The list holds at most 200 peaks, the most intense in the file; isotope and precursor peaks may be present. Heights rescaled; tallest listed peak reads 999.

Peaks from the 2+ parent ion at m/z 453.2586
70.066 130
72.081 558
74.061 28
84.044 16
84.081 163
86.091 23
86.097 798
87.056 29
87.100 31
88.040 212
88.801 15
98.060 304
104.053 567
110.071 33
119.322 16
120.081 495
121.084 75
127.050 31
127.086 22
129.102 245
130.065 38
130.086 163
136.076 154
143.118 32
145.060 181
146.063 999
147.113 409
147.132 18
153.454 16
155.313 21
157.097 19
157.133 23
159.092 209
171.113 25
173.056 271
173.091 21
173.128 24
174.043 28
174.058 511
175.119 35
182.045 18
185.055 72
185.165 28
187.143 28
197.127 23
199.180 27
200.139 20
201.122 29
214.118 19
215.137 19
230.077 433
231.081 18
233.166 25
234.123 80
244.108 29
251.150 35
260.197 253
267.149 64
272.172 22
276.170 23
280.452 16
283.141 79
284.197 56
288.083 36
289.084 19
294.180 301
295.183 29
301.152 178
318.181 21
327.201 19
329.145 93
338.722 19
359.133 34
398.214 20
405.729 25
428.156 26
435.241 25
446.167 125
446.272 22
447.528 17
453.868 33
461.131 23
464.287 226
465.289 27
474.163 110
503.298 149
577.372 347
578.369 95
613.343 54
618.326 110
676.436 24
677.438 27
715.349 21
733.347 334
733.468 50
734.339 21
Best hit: DGGVLGIFK
Confidence: 0.99
Modified residues: none | Molecular formula: C42H68N10O12 | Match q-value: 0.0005 | Organism: Psylliodes chrysocephalus | Measured neutral mass: 904.503 Da
Fragment matches:
72.081,imm(V)
84.081,imm(K-NH3)
86.097,imm(L/I)
87.100,imm(L/I) isotope
88.040,a1
120.081,imm(F)
121.084,imm(F) isotope
129.102,y1-H2O
130.086,y1-NH3
143.118,LG-CO internal
145.060,a2
147.113,y1
157.097,GV internal
171.113,LG internal
173.056,b2
214.118,GGV internal
230.077,b3
231.081,b3 isotope
276.170,y2-H2O
284.197,LGI internal
294.180,y2
295.183,y2 isotope
301.152,a4
318.181,GIF internal
327.201,GGVL internal
329.145,b4
338.722,y6++
464.287,y4
465.289,y4 isotope
577.372,y5
676.436,y6
733.468,y7

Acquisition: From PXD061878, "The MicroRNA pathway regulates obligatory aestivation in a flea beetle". Sample organism: Psylliodes chrysocephalus. Sample conditions: material: whole body, adult females (pool of 4). Peptides were produced with trypsin as the protease. Note that the data were acquired on Q Exactive with HCD fragmentation.